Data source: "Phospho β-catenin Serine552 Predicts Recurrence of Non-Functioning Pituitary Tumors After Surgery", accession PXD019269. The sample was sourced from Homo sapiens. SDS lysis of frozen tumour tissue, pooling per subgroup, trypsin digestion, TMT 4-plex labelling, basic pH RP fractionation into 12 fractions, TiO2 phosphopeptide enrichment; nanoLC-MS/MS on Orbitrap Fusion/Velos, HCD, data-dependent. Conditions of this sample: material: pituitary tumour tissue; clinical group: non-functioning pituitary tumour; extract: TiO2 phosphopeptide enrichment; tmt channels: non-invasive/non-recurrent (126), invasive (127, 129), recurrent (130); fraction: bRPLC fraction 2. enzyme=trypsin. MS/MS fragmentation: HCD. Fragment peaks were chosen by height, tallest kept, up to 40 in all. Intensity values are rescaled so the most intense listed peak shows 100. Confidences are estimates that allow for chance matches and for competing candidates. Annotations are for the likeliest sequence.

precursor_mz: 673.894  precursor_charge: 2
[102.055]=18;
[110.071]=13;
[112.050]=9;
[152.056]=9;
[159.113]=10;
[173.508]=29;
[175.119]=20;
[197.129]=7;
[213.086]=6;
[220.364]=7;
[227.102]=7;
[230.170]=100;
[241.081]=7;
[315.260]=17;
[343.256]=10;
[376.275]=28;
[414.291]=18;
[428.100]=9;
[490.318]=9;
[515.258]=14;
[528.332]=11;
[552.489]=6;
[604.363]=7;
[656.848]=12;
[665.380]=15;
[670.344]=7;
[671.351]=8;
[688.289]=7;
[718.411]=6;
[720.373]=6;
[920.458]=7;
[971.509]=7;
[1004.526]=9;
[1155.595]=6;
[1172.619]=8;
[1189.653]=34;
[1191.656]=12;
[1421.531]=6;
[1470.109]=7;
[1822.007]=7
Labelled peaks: 376.275 (y1 +K[+229.1629]), 490.318 (y2 +N), 604.363 (y3 +N), 718.411 (y4 +N), 1004.526 (y7 +ANT), 343.256 (b1 +[+229.1629]-L), 414.291 (b2 +A), 528.332 (b3 +N), 971.509 (b7), 315.260 (a1), 665.380 (parent-NH3++), 230.170 (intact tag)
ID: [+229.1629]-LANTNNNK[+229.1629], probability 0.99
Elemental formula: C51[13C]8H101N15[15N]2O18
Theoretical neutral mass: 1345.7720 Da
Bonds covered: 7 of 7
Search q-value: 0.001
Measured neutral mass: 1345.773 Da